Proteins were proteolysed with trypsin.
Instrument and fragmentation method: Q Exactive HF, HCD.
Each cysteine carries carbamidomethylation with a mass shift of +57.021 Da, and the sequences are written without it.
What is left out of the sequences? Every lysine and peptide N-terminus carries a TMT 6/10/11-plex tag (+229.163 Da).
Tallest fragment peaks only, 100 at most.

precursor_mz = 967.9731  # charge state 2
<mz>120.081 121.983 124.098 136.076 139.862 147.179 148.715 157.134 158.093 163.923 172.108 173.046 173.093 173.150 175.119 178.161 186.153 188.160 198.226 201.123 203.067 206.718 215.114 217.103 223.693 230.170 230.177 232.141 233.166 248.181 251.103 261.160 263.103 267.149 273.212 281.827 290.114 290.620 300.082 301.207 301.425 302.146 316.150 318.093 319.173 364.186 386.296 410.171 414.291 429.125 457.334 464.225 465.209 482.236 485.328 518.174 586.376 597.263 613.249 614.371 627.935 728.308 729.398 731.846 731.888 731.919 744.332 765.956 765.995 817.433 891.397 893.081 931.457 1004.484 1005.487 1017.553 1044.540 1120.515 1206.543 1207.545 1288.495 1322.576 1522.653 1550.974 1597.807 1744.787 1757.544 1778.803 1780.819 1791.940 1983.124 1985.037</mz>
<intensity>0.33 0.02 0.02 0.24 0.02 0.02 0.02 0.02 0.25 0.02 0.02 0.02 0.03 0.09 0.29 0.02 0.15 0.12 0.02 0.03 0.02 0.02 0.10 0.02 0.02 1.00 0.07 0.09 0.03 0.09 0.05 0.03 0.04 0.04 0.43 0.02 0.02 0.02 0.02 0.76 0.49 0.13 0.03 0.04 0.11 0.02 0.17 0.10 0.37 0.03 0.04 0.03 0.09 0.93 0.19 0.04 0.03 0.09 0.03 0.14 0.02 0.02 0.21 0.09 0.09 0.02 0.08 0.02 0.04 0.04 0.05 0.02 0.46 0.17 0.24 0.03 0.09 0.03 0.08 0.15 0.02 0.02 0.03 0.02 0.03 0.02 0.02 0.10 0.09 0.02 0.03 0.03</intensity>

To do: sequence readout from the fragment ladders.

The precursor at m/z 967.9731, charge 2+, has a neutral mass of 1933.932 Da.

Here is the y series, read from the C-terminus and starting from water plus a proton (19.018):
y1 175.119: +156.101 = R
y2 232.141: +57.022 = G
y3 319.173: +87.032 = S
y4 482.236: +163.063 = Y
y5 597.263: +115.027 = D
y6 744.332: +147.069 = F
y7 891.397: +147.065 = F
y8 1004.484: +113.087 = L/I
y10 1206.543: +202.059 = possibly A + M, or D + S (order not shown)
Delta (MH+ - last y): 728.40 = a gap, not read here

b series, reading in from the N-terminus, initial value a proton (1.007):
b1 301.207: +300.200 = A with the terminal +229.16
b2 414.291: +113.084 = L/I
b3 485.328: +71.037 = A
b4 614.371: +129.043 = E
b5 729.398: +115.027 = D
b7 931.457: +202.059 = possibly A + M, or D + S (order not shown)
b8 1044.540: +113.083 = L/I

Combined: ALAED<gap 202.059>LFFDYSGR. These steps give only the mass of each gap. L is written for L/I.

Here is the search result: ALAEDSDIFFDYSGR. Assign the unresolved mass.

- SD: calculated 202.059, observed 202.059
The whole peptide comes to 1933.926 Da, against 1933.932 measured.

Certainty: very high
Annotated peaks: 175.12 y1, 232.14 y2, 319.17 y3, 482.24 y4, 597.26 y5, 744.33 y6, 891.40 y7, 1004.48 y8, 1206.54 y10, 301.21 b1, 414.29 b2, 485.33 b3, 614.37 b4, 729.40 b5, 931.46 b7, 1044.54 b8, 158.09 y1-NH3, 215.11 y2-NH3, 302.15 y3-NH3, 464.23 y4-H2O, 465.21 y4-NH3, 273.21 a1, 386.30 a2, 457.33 a3, 586.38 a4, 203.07 int(DS), 233.17 int(IF-CO), 251.10 int(YS), 261.16 int(IF), 263.10 int(FD), 300.08 int(DSD-H2O), 316.15 int(SDI), 318.09 int(DSD), 410.17 int(FFD), 120.08 immonium F, 136.08 immonium Y, 230.17 tag ion